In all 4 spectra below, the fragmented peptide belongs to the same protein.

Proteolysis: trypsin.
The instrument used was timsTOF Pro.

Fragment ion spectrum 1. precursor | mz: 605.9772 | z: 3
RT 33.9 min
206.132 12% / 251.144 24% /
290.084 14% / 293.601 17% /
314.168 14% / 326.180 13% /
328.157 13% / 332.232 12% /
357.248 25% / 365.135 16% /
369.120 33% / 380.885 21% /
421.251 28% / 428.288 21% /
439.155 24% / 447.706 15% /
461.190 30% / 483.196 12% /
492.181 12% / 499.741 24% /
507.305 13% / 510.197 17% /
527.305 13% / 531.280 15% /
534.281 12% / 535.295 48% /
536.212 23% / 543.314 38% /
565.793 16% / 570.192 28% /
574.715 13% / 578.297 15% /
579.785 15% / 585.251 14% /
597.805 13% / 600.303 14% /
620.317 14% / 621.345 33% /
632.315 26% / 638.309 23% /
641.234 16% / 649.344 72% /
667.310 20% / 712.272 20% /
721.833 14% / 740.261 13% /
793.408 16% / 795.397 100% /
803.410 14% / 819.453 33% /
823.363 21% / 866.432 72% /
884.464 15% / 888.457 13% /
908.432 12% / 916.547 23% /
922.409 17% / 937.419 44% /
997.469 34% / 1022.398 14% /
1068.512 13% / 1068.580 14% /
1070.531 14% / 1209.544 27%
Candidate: HLVANNVAMAHDDAPLK - 99%
Fragment annotation: y3 (357.248), y4 (428.288), y5 (543.314), y7 (795.397), y8 (866.432), y9 (997.469), y10 (1068.512), b4 (421.251), b5 (535.295), b6 (649.344), b8 (819.453), b11++ (579.785), y4-NH3++ (206.132), b6-NH3 (632.315), b14-NH3++ (721.833), a5 (507.305), a6 (621.345), prec-NH3+++ (600.303), int(AHDD) (439.155)

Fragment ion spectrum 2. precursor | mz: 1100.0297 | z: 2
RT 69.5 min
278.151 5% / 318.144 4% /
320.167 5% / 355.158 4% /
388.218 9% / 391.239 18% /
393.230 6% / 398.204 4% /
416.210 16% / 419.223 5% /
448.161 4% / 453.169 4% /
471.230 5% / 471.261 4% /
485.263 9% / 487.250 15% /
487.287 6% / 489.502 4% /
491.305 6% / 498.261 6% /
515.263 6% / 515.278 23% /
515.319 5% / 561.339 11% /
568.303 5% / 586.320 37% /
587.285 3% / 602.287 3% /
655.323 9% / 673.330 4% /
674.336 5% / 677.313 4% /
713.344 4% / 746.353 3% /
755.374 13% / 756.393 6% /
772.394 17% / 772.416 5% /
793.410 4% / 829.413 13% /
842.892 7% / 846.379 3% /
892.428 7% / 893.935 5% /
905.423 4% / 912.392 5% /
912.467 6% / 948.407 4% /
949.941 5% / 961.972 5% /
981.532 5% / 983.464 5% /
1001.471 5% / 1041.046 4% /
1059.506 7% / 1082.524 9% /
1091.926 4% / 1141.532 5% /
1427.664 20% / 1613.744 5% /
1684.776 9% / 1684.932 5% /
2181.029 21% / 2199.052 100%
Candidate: VTTNVAWGTEC[Carbamidomethyl]QQYAVIMK - 99%
Fragment annotation: y2 (278.151), y3 (391.239), y5 (561.339), y12 (1427.664), y13 (1613.744), y14 (1684.776), y14++ (842.892), y15++ (892.428), b4 (416.210), b5 (515.278), b6 (586.320), b7 (772.394), b8 (829.413), b10 (1059.506), y11-NH3++ (677.313), b4-H2O (398.204), b5-NH3 (498.261), b6-H2O (568.303), b7-NH3 (755.374), b9-H2O (912.467), a4 (388.218), a5 (487.287), prec (2199.052), int(NVAW) (471.230)

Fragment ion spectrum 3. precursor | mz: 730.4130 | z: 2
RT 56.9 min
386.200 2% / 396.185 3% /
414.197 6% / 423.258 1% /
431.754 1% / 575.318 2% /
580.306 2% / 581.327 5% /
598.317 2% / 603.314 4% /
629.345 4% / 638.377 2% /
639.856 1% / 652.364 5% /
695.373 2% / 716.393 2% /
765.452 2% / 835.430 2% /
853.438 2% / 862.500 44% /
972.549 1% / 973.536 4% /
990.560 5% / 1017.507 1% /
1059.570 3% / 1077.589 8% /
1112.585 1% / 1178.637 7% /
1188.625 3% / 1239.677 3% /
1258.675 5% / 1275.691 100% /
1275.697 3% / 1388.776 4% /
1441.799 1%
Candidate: ALPTSQPLASAYIK - 99%
Fragment annotation: y3 (423.258), y5 (581.327), y6 (652.364), y7 (765.452), y8 (862.500), y8++ (431.754), y9 (990.560), y10 (1077.589), y11 (1178.637), y12 (1275.697), y13 (1388.776), b6 (598.317), b7 (695.373), y9-H2O (972.549), y9-NH3 (973.536), y10-H2O (1059.570), y12-NH3 (1258.675), y12-H2O++ (629.345), b6-H2O (580.306), int(PTSQ) (414.197), int(PLASAY) (603.314)

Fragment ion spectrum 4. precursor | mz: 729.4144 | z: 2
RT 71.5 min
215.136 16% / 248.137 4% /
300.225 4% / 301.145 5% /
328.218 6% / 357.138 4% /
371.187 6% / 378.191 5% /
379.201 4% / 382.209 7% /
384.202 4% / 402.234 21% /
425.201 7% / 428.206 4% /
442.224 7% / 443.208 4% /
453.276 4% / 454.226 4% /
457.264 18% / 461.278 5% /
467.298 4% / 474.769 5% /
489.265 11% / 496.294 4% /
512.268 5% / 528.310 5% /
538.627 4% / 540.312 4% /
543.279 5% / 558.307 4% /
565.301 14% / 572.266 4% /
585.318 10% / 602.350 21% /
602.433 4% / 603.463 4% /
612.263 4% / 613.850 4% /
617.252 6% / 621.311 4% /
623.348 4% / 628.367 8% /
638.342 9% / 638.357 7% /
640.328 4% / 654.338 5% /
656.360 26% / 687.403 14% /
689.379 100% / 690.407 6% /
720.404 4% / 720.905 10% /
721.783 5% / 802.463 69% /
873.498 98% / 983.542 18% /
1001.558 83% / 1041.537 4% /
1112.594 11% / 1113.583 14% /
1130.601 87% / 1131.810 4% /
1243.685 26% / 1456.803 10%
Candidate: TLIEQAISLSTGPK - 99%
Fragment annotation: y4 (402.234), y5 (489.265), y6 (602.350), y7 (689.379), y8 (802.463), y9 (873.498), y10 (1001.558), y11 (1130.601), y12 (1243.685), b2 (215.136), b3 (328.218), b4 (457.264), b5 (585.318), b6 (656.360), y10-H2O (983.542), y11-H2O (1112.594), y11-NH3 (1113.583), a3 (300.225), a6 (628.367), prec-H2O++ (720.404), prec-NH3++ (720.905), int(IEQA) (442.224)

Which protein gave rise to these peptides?
Vitellogenin-like (LOC113039913, A0A6P6J7D4, Carassius auratus).